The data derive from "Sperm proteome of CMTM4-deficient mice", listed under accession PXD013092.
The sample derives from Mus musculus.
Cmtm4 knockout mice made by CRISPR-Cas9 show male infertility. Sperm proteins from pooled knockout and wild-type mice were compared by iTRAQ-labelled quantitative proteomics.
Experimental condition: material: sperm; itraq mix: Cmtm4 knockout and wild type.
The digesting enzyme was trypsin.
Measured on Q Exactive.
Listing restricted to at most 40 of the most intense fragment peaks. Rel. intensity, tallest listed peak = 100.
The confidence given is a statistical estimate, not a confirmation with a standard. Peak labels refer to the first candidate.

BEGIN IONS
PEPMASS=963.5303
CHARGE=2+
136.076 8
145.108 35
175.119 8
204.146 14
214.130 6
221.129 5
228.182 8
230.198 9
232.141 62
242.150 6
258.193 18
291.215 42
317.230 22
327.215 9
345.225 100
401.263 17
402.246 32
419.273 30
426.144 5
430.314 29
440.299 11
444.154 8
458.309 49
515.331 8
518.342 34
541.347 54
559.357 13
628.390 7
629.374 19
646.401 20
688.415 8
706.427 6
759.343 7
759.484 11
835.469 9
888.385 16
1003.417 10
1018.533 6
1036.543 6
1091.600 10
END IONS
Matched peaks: {"y1": 291.22, "y2": 419.27, "y3": 518.34, "y4": 646.40, "y5": 759.48, "y9": 1091.60, "b1": 232.14, "b2": 345.23, "b3": 458.31, "b4": 559.36, "b5": 706.43, "b6": 835.47, "b9": 1036.54, "y2-H2O": 401.26, "y2-NH3": 402.25, "y4-H2O": 628.39, "y4-NH3": 629.37, "b2-H2O": 327.22, "b3-H2O": 440.30, "b4-H2O": 541.35, "b5-H2O": 688.42, "b9-H2O": 1018.53, "a1": 204.15, "a2": 317.23, "a3": 430.31, "internal IQ": 242.15, "tag ion": 145.11}
Sequence: (+144.10)-SLITFEGGSMIQVQK(+144.10), 99%
Elemental formula: C80[13C]6H144N20[15N]2O25S
Theoretical neutral mass: 1925.0536 Da
Intensity explained: 85%
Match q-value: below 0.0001
Protein: Fatty acid-binding protein 9 (Fabp9, O08716)
Taxon: Mus musculus
Measured neutral mass: 1925.046 Da
Stretches of unproven order: G7-S9